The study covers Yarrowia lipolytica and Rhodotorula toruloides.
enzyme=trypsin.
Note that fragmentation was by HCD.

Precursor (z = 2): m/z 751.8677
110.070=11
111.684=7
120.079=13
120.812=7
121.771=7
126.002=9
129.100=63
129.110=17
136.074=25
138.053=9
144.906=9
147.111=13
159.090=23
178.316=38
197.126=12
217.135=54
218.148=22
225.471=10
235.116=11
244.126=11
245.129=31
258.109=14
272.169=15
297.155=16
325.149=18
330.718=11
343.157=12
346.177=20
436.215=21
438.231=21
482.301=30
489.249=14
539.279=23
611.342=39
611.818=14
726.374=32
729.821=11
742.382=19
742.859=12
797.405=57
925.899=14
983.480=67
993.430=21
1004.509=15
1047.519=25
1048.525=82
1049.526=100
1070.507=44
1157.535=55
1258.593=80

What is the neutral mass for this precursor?
(m/z − 1.00728) × 2 = 1501.721 Da.

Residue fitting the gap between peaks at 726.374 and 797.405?
gap=71.031; residue=alanine (A); residue mass=71.037

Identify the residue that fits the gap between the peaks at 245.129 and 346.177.
Delta = 101.048; match: threonine (T) (residue mass 101.048).

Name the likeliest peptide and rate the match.
MLTSSWADEPLPR
Certainty: secure

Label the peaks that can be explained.
mz,ion
129.110,immonium R
159.090,immonium W
217.135,a2
245.129,b2
272.169,y2
346.177,b3
482.301,y4
611.342,y5
726.374,y6
742.859,precursor-H2O^2
797.405,y7
983.480,y8
1070.507,y9
1157.535,y10
1258.593,y11

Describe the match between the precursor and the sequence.
m/z calculated: 751.8690. Resulting error: -1.8 ppm.